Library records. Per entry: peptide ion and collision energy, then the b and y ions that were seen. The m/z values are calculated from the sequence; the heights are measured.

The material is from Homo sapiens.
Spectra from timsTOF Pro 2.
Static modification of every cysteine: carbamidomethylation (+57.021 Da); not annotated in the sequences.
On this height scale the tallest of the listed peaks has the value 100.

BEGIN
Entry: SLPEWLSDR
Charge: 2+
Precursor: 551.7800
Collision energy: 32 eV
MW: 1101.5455
mass	Rel. Int.	ion
676.341	100	y5
902.437	97	y7
805.384	67	y6
490.262	50	y4
290.146	32	y2
377.178	28	y3
END

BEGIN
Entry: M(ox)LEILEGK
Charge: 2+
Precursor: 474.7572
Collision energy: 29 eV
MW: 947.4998
mass	Rel. Int.	ion
559.345	100	y5
446.261	85	y4
333.177	61	y3
802.401	53	b7
390.169	49	b3
801.472	48	y7
688.388	47	y6
END

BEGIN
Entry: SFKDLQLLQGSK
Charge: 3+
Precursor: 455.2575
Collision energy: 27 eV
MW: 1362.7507
mass	Rel. Int.	ion
832.456	100	b7
419.225	88	y4
565.332	73	y10++
719.372	58	b6
532.309	55	y5
645.393	55	y6
478.230	55	b4
591.314	53	b5
638.867	42	y11++
773.452	20	y7
END

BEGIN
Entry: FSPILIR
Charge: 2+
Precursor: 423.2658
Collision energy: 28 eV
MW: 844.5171
mass	Rel. Int.	ion
401.287	100	y3
698.456	29	y6
288.203	25	y2
514.371	16	y4
611.424	13	y5
END

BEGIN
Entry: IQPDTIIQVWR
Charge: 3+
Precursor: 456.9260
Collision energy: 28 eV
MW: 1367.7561
mass	Rel. Int.	ion
588.325	100	y4
701.409	72	y5
460.267	53	y3
361.198	50	y2
555.277	36	b5
915.541	32	y7
1030.568	18	y8
909.504	16	b8
END

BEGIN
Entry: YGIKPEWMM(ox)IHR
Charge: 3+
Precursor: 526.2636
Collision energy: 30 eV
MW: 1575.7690
mass	Rel. Int.	ion
425.262	100	y3
707.360	90	y11++
286.652	84	y4++
558.260	77	y8++
633.307	67	b10++
572.297	61	y4
703.338	55	y5
688.366	49	b6
1005.486	31	b8
END

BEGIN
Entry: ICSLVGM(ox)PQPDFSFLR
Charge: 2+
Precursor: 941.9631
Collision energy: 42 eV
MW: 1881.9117
mass	Rel. Int.	ion
274.122	100	b2
522.303	90	y4
474.238	79	b4
777.363	76	b7
435.271	74	y3
1002.475	71	b9
1409.688	65	y12
881.452	60	y7
874.416	57	b8
1106.563	54	y9
573.307	54	b5
1009.510	50	y8
361.154	49	b3
669.372	15	y5
END

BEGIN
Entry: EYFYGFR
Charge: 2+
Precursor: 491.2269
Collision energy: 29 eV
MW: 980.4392
mass	Rel. Int.	ion
689.341	100	y5
542.272	95	y4
379.209	70	y3
293.113	56	b2
322.187	54	y2
852.404	20	y6
END

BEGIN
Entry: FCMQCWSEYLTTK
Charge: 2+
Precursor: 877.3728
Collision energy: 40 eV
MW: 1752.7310
mass	Rel. Int.	ion
308.106	100	b2
248.160	93	y2
1187.540	90	y9
841.430	79	y7
462.292	77	y4
1000.347	73	b7
439.147	65	b3
1129.390	39	b8
349.208	37	y3
1446.639	35	y11
END

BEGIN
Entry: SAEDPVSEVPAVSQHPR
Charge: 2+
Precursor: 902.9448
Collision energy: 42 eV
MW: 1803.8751
mass	Rel. Int.	ion
686.299	100	b7
599.267	81	b6
723.390	81	y6
500.199	80	b5
914.410	76	b9
891.480	74	y8
1119.591	71	y10
624.321	68	y5
990.548	66	y9
537.289	63	y4
1206.623	61	y11
815.342	52	b8
END

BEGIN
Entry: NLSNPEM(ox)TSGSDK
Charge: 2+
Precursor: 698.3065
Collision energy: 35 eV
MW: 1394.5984
mass	Rel. Int.	ion
228.134	100	b2
594.273	87	y6
870.351	78	y8
903.388	76	b8
967.404	41	y9
741.308	37	y7
END

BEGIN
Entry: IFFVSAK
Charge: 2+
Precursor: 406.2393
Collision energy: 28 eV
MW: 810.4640
mass	Rel. Int.	ion
551.319	100	y5
305.182	53	y3
404.250	34	y4
261.160	32	b2
698.387	31	y6
END

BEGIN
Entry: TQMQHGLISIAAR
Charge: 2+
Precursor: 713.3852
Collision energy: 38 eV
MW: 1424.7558
mass	Rel. Int.	ion
796.377	100	b7
630.393	88	y6
800.499	75	y8
743.477	66	y7
517.309	66	y5
489.213	57	b4
END

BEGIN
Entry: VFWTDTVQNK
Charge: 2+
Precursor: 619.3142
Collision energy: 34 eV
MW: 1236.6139
mass	Rel. Int.	ion
534.271	100	b4
805.405	93	y7
991.484	75	y8
589.330	72	y5
261.156	70	y2
488.283	68	y4
704.357	63	y6
247.144	62	b2
389.214	46	y3
1138.553	33	y9
649.298	22	b5
433.223	14	b3
END